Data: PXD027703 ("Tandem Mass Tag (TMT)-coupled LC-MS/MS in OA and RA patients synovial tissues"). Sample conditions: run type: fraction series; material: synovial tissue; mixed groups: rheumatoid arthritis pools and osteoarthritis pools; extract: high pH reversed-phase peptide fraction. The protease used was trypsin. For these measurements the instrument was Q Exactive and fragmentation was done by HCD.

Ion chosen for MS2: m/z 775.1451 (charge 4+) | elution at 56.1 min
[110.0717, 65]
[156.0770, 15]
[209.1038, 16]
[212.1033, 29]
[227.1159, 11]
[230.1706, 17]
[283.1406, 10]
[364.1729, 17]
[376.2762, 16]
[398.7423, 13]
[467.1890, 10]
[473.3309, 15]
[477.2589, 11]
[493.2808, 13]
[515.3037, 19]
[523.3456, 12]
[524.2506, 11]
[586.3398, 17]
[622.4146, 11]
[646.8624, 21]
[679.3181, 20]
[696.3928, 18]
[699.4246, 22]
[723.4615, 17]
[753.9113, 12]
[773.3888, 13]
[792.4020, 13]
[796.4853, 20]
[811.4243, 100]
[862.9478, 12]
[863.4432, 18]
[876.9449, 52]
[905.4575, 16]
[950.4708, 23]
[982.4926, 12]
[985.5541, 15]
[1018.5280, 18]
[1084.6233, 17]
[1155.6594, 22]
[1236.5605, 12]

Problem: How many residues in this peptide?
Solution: 28 residues.

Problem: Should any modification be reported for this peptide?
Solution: Modified: yes (a TMT 6/10/11-plex tag on the N-terminus).

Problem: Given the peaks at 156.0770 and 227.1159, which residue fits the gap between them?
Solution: Taking the difference yields 71.0389, in agreement with alanine (A), residue mass 71.0371.

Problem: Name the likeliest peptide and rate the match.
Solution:
1. [TMT6plex]-VADALTNAVAHVDDMPNALSALSDLHAH (0.99)

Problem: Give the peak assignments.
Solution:
110.0717: imm. H
156.0770: y(1)
209.1038: y(2)-H2O
212.1033: int PN
227.1159: y(2)
230.1706: whole tag
283.1406: int PNA
364.1729: y(3)
467.1890: int HVDD
477.2589: y(4)
515.3037: b(3)
586.3398: b(4)
646.8624: b(11)++
679.3181: y(6)
696.3928: b(12)++
699.4246: b(5)
753.9113: b(13)++
792.4020: y(7)
811.4243: b(14)++
863.4432: y(8)
876.9449: b(15)++
950.4708: y(9)
982.4926: b(17)++
985.5541: b(8)
1084.6233: b(9)
1155.6594: b(10)

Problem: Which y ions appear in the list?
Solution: y1, y2, y3, y4, y6, y7, y8 and y9.

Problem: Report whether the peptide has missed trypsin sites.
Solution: No missed sites.